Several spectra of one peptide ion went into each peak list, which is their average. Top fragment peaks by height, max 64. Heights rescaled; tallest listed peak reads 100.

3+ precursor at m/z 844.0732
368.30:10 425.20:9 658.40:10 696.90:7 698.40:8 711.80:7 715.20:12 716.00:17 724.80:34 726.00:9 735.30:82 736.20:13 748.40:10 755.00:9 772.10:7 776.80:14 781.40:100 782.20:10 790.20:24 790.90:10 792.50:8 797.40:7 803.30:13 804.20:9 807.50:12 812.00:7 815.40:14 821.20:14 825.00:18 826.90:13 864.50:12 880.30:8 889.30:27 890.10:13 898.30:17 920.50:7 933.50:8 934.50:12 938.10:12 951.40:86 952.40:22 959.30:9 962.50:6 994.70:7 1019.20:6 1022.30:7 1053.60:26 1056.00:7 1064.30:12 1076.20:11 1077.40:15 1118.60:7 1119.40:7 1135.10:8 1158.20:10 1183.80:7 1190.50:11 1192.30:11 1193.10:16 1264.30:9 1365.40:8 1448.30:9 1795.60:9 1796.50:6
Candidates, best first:
* SQLESYISNIETTISEPNVMM(+15.99)K [favoured]
* SQLESYISNIETTISEPNVM(+15.99)MK [outside chance]
The fragments leave the site open.
Source protein: Ribosome-associated molecular chaperone sks2 (sks2, Q10284); Protein positions: 543-564; Taxon: Schizosaccharomyces pombe
Matched peaks, assuming the first:
ion	m/z
y6(2+)	368.30
y3	425.20
y12(2+)	698.40
b13-18(2+)	724.80
y6	735.30
y6+i	736.20
y13(2+)	755.00
b14-18(2+)	781.40
b14(2+)	790.20
y14(2+)	812.00
b7	821.20
b15-18(2+)	825.00
y7	864.50
b16-18(2+)	889.30
b16(2+)	898.30
y8-18	933.50
y8-17	934.50
b17-18(2+)	938.10
y8	951.40
y8+i	952.40
b9	1022.30
b19(2+)	1053.60
y9	1064.30
b10-17	1118.60
b20(2+)	1119.40
y20(2+)	1158.20
b21-18(2+)	1183.80
b12	1365.40
b16	1795.60
b16+i	1796.50

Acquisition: Biological source: Schizosaccharomyces pombe. Fragmentation was done with CID. Fragment m/z values are accurate only to about 0.5.